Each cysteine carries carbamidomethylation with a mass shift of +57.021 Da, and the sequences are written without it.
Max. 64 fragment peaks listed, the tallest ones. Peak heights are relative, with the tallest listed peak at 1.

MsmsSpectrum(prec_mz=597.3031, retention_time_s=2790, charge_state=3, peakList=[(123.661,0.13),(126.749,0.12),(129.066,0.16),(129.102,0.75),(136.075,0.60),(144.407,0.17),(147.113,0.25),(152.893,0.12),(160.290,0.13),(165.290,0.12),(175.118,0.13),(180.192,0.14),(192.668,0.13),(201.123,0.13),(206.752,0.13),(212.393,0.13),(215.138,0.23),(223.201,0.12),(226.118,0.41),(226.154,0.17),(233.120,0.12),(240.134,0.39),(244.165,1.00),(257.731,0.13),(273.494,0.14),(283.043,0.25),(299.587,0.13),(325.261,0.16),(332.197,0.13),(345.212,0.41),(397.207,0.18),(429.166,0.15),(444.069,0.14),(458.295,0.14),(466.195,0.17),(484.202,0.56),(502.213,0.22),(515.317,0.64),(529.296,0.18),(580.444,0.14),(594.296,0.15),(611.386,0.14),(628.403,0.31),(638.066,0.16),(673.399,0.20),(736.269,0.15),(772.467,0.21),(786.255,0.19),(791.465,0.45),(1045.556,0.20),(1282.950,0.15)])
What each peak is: y1-18 at 129.10, imm(Y) at 136.08, y1 at 147.11, int. LT at 215.14, int. PQ at 226.12, y2-18 at 226.15, b2-18 at 240.13, y2 at 244.17, y3 at 345.21, y4 at 458.30, b4-18 at 484.20, b4 at 502.21, y5 at 515.32, y6 at 628.40, y7 at 791.47, y10-18 at 1045.56
Sequence: EKEDPQNGTYIGLTPK
Probability: 0.99
Mods: none
Calculated mass: 1788.8894 Da
Mass error: -1.1 ppm
Bonds covered: 8 of 15
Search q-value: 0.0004
Protein match: Lysosome membrane protein 2-like (LOC115592573, A0A671V3F1)
Measured neutral mass: 1788.887 Da

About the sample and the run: Sample species: Sparus aurata. Sample conditions: material: liver; trial: net handling; time: 45 days. Protease for the digest: trypsin. For these measurements the instrument was Q Exactive.